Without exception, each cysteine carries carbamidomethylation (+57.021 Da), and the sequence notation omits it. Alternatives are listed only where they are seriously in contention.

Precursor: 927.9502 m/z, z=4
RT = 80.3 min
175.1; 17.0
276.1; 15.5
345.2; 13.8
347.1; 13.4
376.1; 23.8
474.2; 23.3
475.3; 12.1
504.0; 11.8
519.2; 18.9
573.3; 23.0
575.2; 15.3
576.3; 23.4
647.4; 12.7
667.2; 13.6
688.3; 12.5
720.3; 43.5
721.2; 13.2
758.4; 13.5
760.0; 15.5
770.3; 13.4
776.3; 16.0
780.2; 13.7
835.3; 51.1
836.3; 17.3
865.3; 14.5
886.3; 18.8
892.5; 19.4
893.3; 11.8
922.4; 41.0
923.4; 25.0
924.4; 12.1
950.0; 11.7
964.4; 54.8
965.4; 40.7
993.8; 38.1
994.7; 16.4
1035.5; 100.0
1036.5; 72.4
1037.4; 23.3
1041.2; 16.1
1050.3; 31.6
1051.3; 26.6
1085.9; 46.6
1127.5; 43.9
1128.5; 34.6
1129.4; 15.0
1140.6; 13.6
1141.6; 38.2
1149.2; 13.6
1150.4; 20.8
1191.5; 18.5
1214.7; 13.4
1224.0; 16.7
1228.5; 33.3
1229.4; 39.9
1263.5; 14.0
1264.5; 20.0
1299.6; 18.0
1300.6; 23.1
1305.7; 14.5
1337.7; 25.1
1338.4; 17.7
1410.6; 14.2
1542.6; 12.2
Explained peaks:
1035.5: b8
1036.5: b8 M+1
964.4: y8
835.3: y7
1085.9: y19²⁺
1127.5: y9
720.3: y6
922.4: b7
965.4: y8 M+1
993.8: y17²⁺
1128.5: y9 M+1
1228.5: y10
1050.3: y18²⁺
474.2: y4
573.3: y5
1299.6: y11
836.3: y7 M+1
175.1: y1
1410.6: b11
1263.5: b10
345.2: y3
758.4: b6-NH3
770.3: b12²⁺
721.2: y6 M+1
647.4: b5
1542.6: y13
950.0: y16²⁺
Sequence: KIEFEQFLPMM(ox)QAISNNKDQATYEDFVEGLR selected as M+1 - possible; KIEFEQFLPMM(ox)QAISNN(deam)KDQATYEDFVEGLR - unlikely; KIEFEQFLPMM(ox)QAISN(deam)NKDQATYEDFVEGLR - unlikely; KIEFEQ(deam)FLPMM(ox)QAISNNKDQATYEDFVEGLR - unlikely
Observed mass: 3707.772 Da (M+1 peak)

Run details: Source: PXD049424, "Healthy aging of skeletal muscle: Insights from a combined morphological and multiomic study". Sample source (organism): Homo sapiens. Sample details: material: skeletal muscle biopsy; clinical group: healthy (no neuromuscular disorder); extract: whole tissue protein lysate, tryptic digest. Protein cleavage by trypsin. Spectra from Orbitrap Fusion Lumos, fragmentation method HCD. The fragment scans are low resolution (about ±0.5 m/z).